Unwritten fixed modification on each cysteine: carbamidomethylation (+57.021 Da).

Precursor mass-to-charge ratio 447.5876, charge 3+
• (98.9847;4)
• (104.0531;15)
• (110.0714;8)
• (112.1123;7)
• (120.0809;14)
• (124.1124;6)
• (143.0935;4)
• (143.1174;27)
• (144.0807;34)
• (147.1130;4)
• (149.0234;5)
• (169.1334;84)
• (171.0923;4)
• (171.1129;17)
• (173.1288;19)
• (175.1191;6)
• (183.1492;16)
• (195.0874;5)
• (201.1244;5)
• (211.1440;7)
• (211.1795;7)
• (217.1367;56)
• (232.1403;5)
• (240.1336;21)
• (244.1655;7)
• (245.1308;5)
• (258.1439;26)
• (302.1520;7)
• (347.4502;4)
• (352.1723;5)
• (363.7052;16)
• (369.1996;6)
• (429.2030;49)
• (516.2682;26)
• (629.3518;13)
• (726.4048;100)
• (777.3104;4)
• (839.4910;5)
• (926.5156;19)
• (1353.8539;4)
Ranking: {"IMGISLPLFHGR": 0.99}
Mods: none; Theoretical neutral mass: 1339.7435 Da; Intensity explained: 67%; Source protein: 2-acylglycerol O-acyltransferase 2 (MOGAT2, Q3SYC2); Precursor neutral mass: 1339.741 Da
Explained peaks:
• (98.9847;4) = ?
• (104.0531;15) = immonium M
• (110.0714;8) = immonium H
• (112.1123;7) = ?
• (120.0809;14) = immonium F
• (124.1124;6) = ?
• (143.0935;4) = ?
• (143.1174;27) = int(GI-CO)
• (144.0807;34) = ?
• (147.1130;4) = ?
• (149.0234;5) = ?
• (169.1334;84) = ?
• (171.0923;4) = ?
• (171.1129;17) = int(GI)
• (173.1288;19) = int(IS-CO)
• (175.1191;6) = y1+
• (183.1492;16) = int(LP-CO)
• (195.0874;5) = int(HG)
• (201.1244;5) = int(IS)
• (211.1440;7) = int(LP)
• (211.1795;7) = ?
• (217.1367;56) = a2+
• (232.1403;5) = y2+
• (240.1336;21) = int(GIS-H2O)
• (244.1655;7) = ?
• (245.1308;5) = b2+
• (258.1439;26) = int(GIS)
• (302.1520;7) = b3+
• (347.4502;4) = ?
• (352.1723;5) = y3-NH3+
• (363.7052;16) = y6++
• (369.1996;6) = y3+
• (429.2030;49) = ?
• (516.2682;26) = y4+
• (629.3518;13) = y5+
• (726.4048;100) = y6+
• (777.3104;4) = ?
• (839.4910;5) = y7+
• (926.5156;19) = y8+
• (1353.8539;4) = ?

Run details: The biological source of the sample is Homo sapiens. The sample: material: colon mucosa biopsy; clinical group: rheumatoid arthritis, gastrointestinal healthy; method: label-free LC-MS/MS, Q Exactive Plus, positive DDA. Proteolytic enzyme: trypsin. The experiment used HCD for fragmentation.